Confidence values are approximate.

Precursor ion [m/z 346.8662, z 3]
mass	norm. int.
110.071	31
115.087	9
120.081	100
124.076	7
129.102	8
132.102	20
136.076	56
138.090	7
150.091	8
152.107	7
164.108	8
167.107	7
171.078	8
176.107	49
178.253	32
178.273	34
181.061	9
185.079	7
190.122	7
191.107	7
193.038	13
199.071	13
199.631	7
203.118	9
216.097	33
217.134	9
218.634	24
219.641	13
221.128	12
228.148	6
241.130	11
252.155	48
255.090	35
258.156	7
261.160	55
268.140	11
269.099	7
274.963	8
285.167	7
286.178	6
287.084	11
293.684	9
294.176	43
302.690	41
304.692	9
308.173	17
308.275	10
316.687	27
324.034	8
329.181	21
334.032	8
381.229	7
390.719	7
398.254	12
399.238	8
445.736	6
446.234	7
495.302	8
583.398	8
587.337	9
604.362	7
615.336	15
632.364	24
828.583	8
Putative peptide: QRLPHFQL
Chance of being right: 95%
Elemental formula: C48H75N15O11 | Intensity explained: 27% | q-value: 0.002 | From protein: Transmembrane protein 33 (TMEM33, P57088) | Residues: 72-79 | Observed mass: 1037.577 Da
Matched peaks: immonium H 110.071, immonium F 120.081, y1 132.102, b3++ 199.631, b2-NH3 268.140, b2 285.167, b5-NH3++ 308.173, b5++ 316.687, b3-NH3 381.229, b3 398.254, b7-NH3++ 445.736, b4 495.302, b5-NH3 615.336, b5 632.364

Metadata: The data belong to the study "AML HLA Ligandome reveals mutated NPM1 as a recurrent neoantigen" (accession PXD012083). The sample originates from Homo sapiens. The sample: clinical group: acute myeloid leukemia; extract: HLA-bound peptides (immunoprecipitation). Protease: none. Fragmentation technique: HCD.